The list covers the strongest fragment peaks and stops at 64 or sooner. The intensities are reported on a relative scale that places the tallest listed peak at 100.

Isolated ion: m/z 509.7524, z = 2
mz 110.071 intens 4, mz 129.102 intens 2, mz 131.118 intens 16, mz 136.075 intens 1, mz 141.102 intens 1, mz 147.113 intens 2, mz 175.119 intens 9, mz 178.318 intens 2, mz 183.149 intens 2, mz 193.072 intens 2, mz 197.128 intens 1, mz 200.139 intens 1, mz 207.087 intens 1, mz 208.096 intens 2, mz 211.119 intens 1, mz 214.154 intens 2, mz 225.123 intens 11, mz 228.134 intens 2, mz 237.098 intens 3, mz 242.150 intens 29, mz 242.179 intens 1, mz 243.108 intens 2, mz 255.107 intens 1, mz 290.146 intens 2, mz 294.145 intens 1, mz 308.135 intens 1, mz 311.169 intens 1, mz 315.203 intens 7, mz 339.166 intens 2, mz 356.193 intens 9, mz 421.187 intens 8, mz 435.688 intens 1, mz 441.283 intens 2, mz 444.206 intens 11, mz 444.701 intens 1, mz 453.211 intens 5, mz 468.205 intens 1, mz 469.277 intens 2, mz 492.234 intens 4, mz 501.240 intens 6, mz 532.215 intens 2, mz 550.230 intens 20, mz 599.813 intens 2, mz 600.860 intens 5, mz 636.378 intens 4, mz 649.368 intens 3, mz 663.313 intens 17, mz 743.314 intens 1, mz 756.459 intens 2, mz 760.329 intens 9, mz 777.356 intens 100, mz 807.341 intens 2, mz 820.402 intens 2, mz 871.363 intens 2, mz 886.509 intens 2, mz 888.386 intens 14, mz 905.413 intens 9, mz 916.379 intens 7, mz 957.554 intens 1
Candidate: LQNLEMDR, very strong, 99%
Modified residues: none; Elemental formula: C41H71N13O15S; Calculated mass: 1017.4913 Da; Error: -1.1 ppm; Explained intensity: 75%; Bond coverage: 7 of 7; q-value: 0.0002; Precursor neutral mass: 1017.490 Da
Assigned peaks: 175.119 [y1] | 200.139 [internal-NL-CO] | 214.154 [a2] | 225.123 [b2-NH3] | 228.134 [internal-NL] | 242.150 [b2] | 243.108 [internal-QN] | 290.146 [y2] | 339.166 [b3-NH3] | 356.193 [b3] | 421.187 [y3] | 441.283 [a4] | 444.206 [y7-H2O++] | 444.701 [y7-NH3++] | 453.211 [y7++] | 469.277 [b4] | 501.240 [precursor-NH3++] | 532.215 [y4-H2O] | 550.230 [y4] | 663.313 [y5] | 760.329 [y6-NH3] | 777.356 [y6] | 888.386 [y7-NH3] | 905.413 [y7]

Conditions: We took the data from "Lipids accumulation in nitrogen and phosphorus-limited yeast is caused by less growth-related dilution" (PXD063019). Organisms in this study: Yarrowia lipolytica and Rhodotorula toruloides. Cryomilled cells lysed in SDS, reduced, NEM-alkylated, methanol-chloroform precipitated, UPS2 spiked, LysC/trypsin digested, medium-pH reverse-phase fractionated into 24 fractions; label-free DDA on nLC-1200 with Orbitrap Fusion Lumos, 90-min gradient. The sample: strain: IFO0880; material: cells; method: label-free data-dependent acquisition, Orbitrap Fusion Lumos. Protease: trypsin. Fragmentation = HCD.